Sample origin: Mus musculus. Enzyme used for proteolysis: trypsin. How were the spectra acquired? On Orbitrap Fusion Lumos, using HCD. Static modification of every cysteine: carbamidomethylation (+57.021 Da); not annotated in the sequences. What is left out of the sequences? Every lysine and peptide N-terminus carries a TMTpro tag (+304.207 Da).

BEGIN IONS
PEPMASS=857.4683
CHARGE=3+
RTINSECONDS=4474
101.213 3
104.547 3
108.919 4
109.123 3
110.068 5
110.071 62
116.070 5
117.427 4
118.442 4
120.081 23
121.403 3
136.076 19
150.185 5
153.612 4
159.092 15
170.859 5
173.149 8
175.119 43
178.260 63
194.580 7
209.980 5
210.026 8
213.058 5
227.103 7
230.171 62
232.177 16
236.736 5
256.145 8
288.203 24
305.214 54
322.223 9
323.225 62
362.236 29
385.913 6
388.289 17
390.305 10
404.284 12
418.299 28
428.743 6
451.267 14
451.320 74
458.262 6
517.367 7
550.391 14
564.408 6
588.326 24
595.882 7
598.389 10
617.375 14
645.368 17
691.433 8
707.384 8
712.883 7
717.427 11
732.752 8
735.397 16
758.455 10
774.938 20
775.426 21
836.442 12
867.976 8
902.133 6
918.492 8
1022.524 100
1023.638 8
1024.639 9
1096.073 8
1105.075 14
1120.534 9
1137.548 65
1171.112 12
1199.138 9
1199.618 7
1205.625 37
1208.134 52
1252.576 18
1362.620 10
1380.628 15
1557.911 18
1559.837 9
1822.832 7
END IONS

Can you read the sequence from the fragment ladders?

Precursor m/z 857.4683, charge 3+, neutral mass 2569.383 Da.

From a start of water plus a proton (19.018), the y ions read from the C-terminal end:
y1 175.119: +156.101 = R
y2 288.203: +113.084 = L/I
y3 451.267: +163.064 = Y
y4 588.326: +137.059 = H
y5 735.397: +147.071 = F
y6 836.442: +101.045 = T
y7 1022.524: +186.082 = W
y8 1137.548: +115.024 = D
y9 1252.576: +115.028 = D
y10 1380.628: +128.052 = Q
Interval from the last y ion to the full peptide (MH+): 1189.76 = a gap that this step does not resolve

b ladder, read from the N-terminal end, beginning with a proton (1.007):
b1 362.236: +361.229 = G with the terminal +304.21
b3 645.368: +283.132 = perhaps P + W (order unknown)
b4 758.455: +113.087 = L/I

From b 758.455, y 1380.628 and the neutral mass: 432.31 = K(+304.21)

Putting the steps together: G{283.132}LKQDDWTFHYLR. This is not a full sequence. L stands for leucine or isoleucine, which have the same mass.

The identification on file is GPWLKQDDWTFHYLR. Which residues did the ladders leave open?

- PW: calculated 283.132, observed 283.132
Whole peptide: calculated 2569.373 Da, measured 2569.383.

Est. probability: 99%
Peaks accounted for:
175.119,y1
288.203,y2
451.267,y3
588.326,y4
735.397,y5
836.442,y6
1022.524,y7
1137.548,y8
1252.576,y9
1380.628,y10
1105.075,y14 2+
362.236,b1
645.368,b3
758.455,b4
595.882,b5 2+
717.427,b7 2+
774.938,b8 2+
867.976,b9 2+
1362.620,y10-H2O
1096.073,y14-H2O 2+
617.375,a3
110.071,immonium H
120.081,immonium F
136.076,immonium Y
159.092,immonium W
305.214,cleaved tag